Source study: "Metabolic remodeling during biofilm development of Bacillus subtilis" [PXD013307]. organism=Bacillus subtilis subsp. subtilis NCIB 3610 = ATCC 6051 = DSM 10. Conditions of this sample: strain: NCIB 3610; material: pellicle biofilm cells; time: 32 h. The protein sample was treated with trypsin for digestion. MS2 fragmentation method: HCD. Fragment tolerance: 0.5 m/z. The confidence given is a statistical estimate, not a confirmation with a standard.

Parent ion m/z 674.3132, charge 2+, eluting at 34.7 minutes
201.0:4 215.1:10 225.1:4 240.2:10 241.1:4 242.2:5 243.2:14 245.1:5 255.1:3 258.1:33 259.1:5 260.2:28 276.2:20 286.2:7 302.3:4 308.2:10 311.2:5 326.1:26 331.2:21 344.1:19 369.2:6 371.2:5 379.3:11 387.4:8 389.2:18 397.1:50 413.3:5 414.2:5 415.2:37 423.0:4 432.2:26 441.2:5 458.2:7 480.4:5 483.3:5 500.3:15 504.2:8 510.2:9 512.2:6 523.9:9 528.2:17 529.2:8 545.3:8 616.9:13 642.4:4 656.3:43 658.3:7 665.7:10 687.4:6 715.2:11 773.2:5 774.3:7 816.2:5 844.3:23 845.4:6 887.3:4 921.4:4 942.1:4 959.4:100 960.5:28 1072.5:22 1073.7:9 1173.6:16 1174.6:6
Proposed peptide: DADRAWEDLEK, probability 99%
Formula: C57H86N16O22
Precursor error: +1.2 ppm
Explained intensity: 40%
Protein's organism: Bacillus subtilis
Precursor neutral mass: 1346.612 Da
Stretches of unproven order: A2-D3, E10-K11
Ion assignments: 258.1: y2-18; 276.2: y2; 308.2: y5-18^2; 371.2: y3-18; 389.2: y3; 441.2: b4-17; 458.2: b4; 504.2: y4; 512.2: b5-17; 523.9: y8^2; 529.2: b5; 616.9: y10^2; 715.2: b6; 844.3: b7; 845.4: b7 M+1; 959.4: b8; 960.5: b8 M+1; 1072.5: b9; 1073.7: b9 M+1